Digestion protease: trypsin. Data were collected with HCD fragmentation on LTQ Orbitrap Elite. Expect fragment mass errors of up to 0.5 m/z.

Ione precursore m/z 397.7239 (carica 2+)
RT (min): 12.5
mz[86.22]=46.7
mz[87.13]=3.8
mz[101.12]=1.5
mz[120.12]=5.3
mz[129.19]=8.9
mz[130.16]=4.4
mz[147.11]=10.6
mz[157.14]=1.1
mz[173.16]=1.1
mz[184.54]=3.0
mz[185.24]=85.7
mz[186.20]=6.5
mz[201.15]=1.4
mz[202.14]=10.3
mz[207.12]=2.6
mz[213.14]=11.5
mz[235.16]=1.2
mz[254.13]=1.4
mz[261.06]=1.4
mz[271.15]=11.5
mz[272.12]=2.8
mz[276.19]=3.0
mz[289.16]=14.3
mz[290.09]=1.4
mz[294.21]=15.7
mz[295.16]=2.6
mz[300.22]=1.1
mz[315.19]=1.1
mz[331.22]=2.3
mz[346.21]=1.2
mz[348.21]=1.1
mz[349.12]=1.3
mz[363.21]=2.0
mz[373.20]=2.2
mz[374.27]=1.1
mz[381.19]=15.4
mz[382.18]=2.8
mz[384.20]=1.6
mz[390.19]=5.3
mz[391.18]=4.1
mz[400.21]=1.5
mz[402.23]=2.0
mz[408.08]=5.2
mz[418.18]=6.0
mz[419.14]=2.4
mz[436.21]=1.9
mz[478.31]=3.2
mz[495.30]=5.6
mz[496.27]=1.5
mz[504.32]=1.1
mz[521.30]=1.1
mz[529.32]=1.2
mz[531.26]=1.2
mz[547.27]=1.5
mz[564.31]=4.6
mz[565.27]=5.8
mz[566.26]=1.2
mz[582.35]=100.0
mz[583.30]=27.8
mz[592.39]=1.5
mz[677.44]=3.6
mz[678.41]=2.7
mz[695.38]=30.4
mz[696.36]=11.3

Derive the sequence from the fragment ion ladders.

Precursor m/z 397.7239 at 2+ works out to 793.433 Da neutral mass.

Reading the y ions from the C-terminus, with water plus a proton (19.018) as the start:
y1 147.11: +128.09 = K/Q
y2 294.21: +147.10 = F
y3 381.19: +86.98 = S
y4 495.30: +114.11 = N
y5 582.35: +87.05 = S
y6 695.38: +113.03 = L/I
The gap from the last y ion to the whole peptide (MH+) is 99.06, which corresponds to V

Record: peptide VISNSFK, matched; mass 793.433 Da, calculated. The masses do not tell L from I or K from Q, so that choice is not read from the ladders.

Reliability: 99%
Peak annotations: 582.35 [y5], 185.24 [a2], 86.22 [imm L/I], 695.38 [y6], 583.30 [y5 iso1], 294.21 [y2], 381.19 [y3], 213.14 [b2], 696.36 [y6 iso1], 147.11 [y1], 129.19 [y1-H2O], 565.27 [y5-NH3], 495.30 [y4], 120.12 [imm F], 564.31 [y5-H2O], 677.44 [y6-H2O], 478.31 [y4-NH3], 276.19 [y2-H2O], 382.18 [y3 iso1], 496.27 [y4 iso1], 566.26 [y5-NH3 iso1]